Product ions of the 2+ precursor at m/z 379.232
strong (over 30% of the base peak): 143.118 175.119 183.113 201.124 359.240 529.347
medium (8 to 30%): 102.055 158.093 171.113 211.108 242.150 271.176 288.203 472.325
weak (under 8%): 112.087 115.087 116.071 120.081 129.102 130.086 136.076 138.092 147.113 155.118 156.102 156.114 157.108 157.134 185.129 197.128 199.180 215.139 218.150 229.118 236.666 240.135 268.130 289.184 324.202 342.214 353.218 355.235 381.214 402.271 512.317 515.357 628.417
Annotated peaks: a1 102.055, immonium R-NH3 112.087, GL-CO internal 143.118, y1-H2O 157.108, LA-CO internal 157.134, y1-NH3 158.093, GL internal 171.113, y1 175.119, LA internal 185.129, a2 201.124, b2-H2O 211.108, b2 229.118, y4++ 236.666, GLA internal 242.150, b3-H2O 268.130, y2-NH3 271.176, y2 288.203, y3-NH3 342.214, GLAL internal 355.235, y3 359.240, b4-H2O 381.214, y4 472.325, y5-NH3 512.317, y5 529.347, y6 628.417
Top candidate: EVGLALR
Confidence: 99%
Modified residues: none
Chemical formula: C33H60N10O10
Share of listed intensity explained: 74%
Backbone bonds with an ion: 6 of 6
Residues the ladder does not order: none

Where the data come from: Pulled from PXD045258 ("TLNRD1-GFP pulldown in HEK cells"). In terms of species, the sample is from Homo sapiens. Experimental condition: strain: HEK293T; material: cell lysate; genotype: transient expression of GFP-TLNRD1; treatment: GFP-TLNRD1 bait; medium: DMEM with 10% fetal bovine serum; extract: GFP-Trap pulldown. Protease for the digest: trypsin. The instrument in this experiment was Orbitrap Fusion Lumos; ions were fragmented by HCD.